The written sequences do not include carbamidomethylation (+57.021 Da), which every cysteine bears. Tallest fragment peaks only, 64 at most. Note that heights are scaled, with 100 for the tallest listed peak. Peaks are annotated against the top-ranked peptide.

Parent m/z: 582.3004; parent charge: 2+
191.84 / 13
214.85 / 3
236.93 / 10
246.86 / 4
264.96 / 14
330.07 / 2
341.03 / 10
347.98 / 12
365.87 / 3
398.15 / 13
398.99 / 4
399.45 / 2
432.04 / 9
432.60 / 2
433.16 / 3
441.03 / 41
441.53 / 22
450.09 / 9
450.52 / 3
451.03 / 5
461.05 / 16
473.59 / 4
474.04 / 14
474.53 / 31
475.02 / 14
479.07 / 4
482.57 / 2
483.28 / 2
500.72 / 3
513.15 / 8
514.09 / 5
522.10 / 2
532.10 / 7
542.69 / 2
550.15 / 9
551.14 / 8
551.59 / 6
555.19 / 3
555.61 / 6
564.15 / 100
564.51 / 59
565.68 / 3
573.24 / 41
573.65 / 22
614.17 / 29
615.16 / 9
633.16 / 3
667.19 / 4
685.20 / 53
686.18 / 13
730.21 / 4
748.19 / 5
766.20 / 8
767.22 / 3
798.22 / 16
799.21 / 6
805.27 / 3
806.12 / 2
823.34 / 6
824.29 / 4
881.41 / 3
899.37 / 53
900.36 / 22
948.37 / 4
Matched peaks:
341.03	y3
398.15	y4
513.15	y5
614.17	y6
685.20	y7
798.22	y8
899.37	y9
450.09	y9^2+
500.72	y10^2+
264.96	b2
479.07	b4
550.15	b5
766.20	b7
823.34	b8
667.19	y7-H2O
881.41	y9-H2O
347.98	b3-H2O
461.05	b4-H2O
532.10	b5-H2O
633.16	b6-H2O
748.19	b7-H2O
805.27	b8-H2O
236.93	a2
573.24	precursor-H2O^2+
398.99	y4 isotope
615.16	y6 isotope
686.18	y7 isotope
767.22	b7 isotope
799.21	y8 isotope
806.12	b8-H2O isotope
824.29	b8 isotope
900.36	y9 isotope
Putative IDs:
#1 YTTLATDGPPK (0.99)
PTMs: none
Molecular formula: C52H82N12O18
Calculated mass: 1162.5870 Da
Precursor mass error: -0.6 ppm
Share of listed intensity explained: 50%
Backbone bonds with an ion: 8 of 10
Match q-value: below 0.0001
Stretches of unproven order: P9-K11

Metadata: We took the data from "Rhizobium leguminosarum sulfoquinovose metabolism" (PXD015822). The specimen is from Rhizobium cf. leguminosarum. Conditions of this sample: material: whole cell lysate; treatment: sulfoquinovose. Cleaved with trypsin. Fragmentation was carried out by CID, with LTQ Orbitrap Elite as the instrument. Fragment masses are of low resolution, good to about 0.5 m/z.